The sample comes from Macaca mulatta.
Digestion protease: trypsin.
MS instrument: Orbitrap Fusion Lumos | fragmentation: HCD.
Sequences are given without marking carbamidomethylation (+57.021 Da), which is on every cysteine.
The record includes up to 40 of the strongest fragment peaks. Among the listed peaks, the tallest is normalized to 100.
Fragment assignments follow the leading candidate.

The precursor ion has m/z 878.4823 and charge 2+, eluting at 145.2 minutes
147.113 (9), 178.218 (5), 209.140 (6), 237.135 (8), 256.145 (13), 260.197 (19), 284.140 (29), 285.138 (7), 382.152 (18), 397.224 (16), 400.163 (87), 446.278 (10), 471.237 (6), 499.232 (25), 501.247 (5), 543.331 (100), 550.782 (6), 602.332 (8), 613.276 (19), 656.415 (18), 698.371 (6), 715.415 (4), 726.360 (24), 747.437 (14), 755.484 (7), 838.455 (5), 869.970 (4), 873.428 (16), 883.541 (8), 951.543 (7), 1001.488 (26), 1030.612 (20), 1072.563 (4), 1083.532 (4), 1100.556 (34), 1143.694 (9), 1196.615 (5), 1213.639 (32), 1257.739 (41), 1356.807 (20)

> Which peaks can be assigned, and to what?
ion	m/z
y1 +K	147.113
y2 +L	260.197
y3 +W	446.278
y4 +P	543.331
y5 +L	656.415
y6 +V	755.484
y7 +Q	883.541
y8 +F	1030.612
y9 +L	1143.694
y10 +N	1257.739
y11 +V	1356.807
y12^2+ +H	747.437
b3 +DFH	400.163
b4 +V	499.232
b5 +N	613.276
b6 +L	726.360
b7 +F	873.428
b8 +Q	1001.488
b8^2+	501.247
b9 +V	1100.556
b9^2+	550.782
b10 +L	1213.639
b3-H2O	382.152
b9-NH3	1083.532
b10-NH3	1196.615
a4	471.237
a9	1072.563
precursor-NH3^2+	869.970
int HV-CO	209.140
int HV	237.135
int PW-CO	256.145
int PW	284.140
int FH	285.138
int LPW	397.224

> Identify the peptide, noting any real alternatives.
1. DFHVNLFQVLPWLK	0.99

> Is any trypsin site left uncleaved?
There are none.

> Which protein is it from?
Complement C2 (C2, F6YJW2), residues 1241 to 1254; the same sequence is also encoded elsewhere (other genes: 1).

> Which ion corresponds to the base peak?
m/z 543.331 is labelled y4, which refers to the last 4 residues (PWLK), charge 1+.